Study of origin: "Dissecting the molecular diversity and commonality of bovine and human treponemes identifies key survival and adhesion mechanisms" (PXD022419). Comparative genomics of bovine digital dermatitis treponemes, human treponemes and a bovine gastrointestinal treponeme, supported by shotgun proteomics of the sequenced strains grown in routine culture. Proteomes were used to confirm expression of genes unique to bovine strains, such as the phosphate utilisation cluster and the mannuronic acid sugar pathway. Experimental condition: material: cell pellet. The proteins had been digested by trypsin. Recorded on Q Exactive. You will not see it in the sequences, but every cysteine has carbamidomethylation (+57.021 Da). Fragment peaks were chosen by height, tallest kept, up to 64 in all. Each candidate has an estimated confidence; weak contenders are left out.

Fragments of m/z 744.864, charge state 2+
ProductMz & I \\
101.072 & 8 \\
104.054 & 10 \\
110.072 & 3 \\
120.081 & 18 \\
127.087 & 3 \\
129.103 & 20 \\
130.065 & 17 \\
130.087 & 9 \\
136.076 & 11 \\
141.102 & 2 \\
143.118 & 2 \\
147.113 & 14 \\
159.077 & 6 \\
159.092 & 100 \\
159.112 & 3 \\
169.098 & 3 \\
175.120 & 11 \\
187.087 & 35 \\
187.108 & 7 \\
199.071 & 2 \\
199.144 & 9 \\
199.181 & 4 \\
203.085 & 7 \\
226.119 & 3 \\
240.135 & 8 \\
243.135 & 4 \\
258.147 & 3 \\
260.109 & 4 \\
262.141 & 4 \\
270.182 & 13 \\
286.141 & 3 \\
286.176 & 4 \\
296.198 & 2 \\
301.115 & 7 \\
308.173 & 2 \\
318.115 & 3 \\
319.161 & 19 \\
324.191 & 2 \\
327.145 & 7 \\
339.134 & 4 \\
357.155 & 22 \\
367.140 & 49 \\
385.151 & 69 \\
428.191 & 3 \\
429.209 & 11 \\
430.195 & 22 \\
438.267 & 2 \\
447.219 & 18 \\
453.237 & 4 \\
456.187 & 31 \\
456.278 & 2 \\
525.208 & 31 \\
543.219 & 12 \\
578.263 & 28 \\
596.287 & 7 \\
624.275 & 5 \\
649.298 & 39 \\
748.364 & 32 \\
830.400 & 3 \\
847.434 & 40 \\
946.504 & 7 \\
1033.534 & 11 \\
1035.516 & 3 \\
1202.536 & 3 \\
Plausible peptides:
#1 [Gln->pyro-Glu]-QSWASVVVAMQGDK (confidence 99%)
Backbone bonds with an ion: 12 of 13; Protein: FMN-binding protein (FUT82_10680, A0A0B7GSV5); Neutral mass: 1487.713 Da
Annotation: y1 147.113; y2 262.141; y3 319.161; y4 447.219; y5 578.263; y6 649.298; y7 748.364; y8 847.434; y9 946.504; y10 1033.534; b2 199.071; b3 385.151; b4 456.187; b5 543.219; y1-H2O 129.103; y1-NH3 130.087; y4-H2O 429.209; y4-NH3 430.195; y8-NH3 830.400; b3-H2O 367.140; b5-H2O 525.208; b6-H2O 624.275; a3 357.155; a4 428.191; int AS 159.077; int SV-CO 159.112; int SV-H2O 169.098; int SV 187.108; int VV 199.144; int AM 203.085; int ASV-H2O 240.135; int ASV 258.147; int MQ 260.109; int VVA 270.182; int SVV 286.176; int QGD 301.115; imm. Q 101.072; imm. M 104.054; imm. W 159.092